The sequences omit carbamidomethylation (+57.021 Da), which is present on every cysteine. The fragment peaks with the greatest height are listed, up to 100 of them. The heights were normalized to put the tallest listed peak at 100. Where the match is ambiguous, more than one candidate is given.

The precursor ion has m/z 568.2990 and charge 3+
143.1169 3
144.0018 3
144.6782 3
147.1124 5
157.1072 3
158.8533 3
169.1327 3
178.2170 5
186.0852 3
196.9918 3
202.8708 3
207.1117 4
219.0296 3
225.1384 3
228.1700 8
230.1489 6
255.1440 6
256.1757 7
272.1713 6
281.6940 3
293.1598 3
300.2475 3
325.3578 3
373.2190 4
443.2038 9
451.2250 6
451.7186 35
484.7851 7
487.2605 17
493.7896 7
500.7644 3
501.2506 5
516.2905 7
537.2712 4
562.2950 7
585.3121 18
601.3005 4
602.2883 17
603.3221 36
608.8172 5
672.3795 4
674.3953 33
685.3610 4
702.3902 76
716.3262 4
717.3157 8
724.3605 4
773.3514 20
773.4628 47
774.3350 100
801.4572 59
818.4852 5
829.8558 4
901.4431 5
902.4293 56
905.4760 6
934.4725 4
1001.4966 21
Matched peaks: 774.3350 y_7, 702.3902 b_6, 801.4572 b_7, 902.4293 y_8, 773.4628 a_7, 603.3221 b_5, 451.7186 y_8++, 674.3953 a_6, 1001.4966 y_9, 585.3121 b_5-H2O, 487.2605 y_4, 602.2883 y_5, 443.2038 y_8-NH3++, 717.3157 y_6, 228.1700 int. VK, 256.1757 b_2, 562.2950 prec-H2O+++, 516.2905 b_4, 493.7896 b_9++, 484.7851 b_9-H2O++, 272.1713 y_2, 255.1440 y_2-NH3, 608.8172 b_11++, 501.2506 y_9++, 373.2190 y_3, 724.3605 y_13++, 685.3610 b_6-NH3, 293.1598 b_5-H2O++, 157.1072 y_1-H2O
Peptide: RVPYSVVKGDN[+0.9840]NTPR
Match confidence: 0.99
PTMs: deamidation on N11
Elemental formula: C73H119N23O24
Precursor mass error: -2.7 ppm
Backbone bonds with an ion: 11 of 14
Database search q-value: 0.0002
Observed mass: 1701.875 Da
Order not fixed by the main ion series: R1-V2, P3-Y4, P14-R15

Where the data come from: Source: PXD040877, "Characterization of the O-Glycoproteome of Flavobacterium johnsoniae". The sample comes from Flavobacterium johnsoniae UW101. Sample details: strain: UW101; extract: SDS-PAGE gel bands, trypsin digest. Proteolysis was carried out with trypsin. Instrument of acquisition: Orbitrap Fusion Lumos.